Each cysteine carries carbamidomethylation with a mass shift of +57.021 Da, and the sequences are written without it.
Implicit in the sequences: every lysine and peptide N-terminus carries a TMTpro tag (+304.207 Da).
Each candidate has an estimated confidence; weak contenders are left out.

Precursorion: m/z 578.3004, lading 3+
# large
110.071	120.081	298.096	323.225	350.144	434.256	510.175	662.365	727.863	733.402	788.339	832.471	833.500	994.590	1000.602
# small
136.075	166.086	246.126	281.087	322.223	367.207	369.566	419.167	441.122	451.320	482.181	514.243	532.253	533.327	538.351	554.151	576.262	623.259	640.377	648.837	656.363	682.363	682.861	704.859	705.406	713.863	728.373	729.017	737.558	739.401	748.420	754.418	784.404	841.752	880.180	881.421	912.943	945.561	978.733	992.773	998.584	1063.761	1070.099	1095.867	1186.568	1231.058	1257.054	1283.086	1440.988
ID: EVEAVIPDHCIF, secure
Theoretical neutral mass: 1731.8826 Da
Explained intensity: 44%
Bonds covered: 9 of 11
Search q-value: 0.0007
From protein: Trifunctional enzyme subunit alpha, mitochondrial (HADHA, P40939)
Precursor neutral mass: 1731.879 Da
Termini: one end was not made by the enzyme
Order not fixed by the main ion series: P7-D8, H9-C10
Assignments: 662.365: b3, 733.402: b4, 832.471: b5, 120.081: immonium F, 434.256: b1, 110.071: immonium H, 727.863: b10++, 350.144: int PDH, 510.175: int PDHC, 788.339: y6, 166.086: y1, 705.406: a4, 784.404: b11++, 533.327: b2, 623.259: int PDHCI, 945.561: b6, 576.262: y4

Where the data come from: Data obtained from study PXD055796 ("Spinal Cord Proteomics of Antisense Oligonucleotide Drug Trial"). Source species: Homo sapiens. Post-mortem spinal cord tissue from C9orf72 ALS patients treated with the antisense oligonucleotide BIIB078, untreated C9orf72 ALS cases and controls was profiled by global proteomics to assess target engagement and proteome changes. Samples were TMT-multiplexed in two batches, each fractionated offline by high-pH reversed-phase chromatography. Recorded for this sample: run type: fraction series; material: spinal cord tissue; extract: high-pH reversed-phase peptide fraction; fraction: 58. Protease for the digest: trypsin. Spectra from Orbitrap Astral, fragmentation method HCD.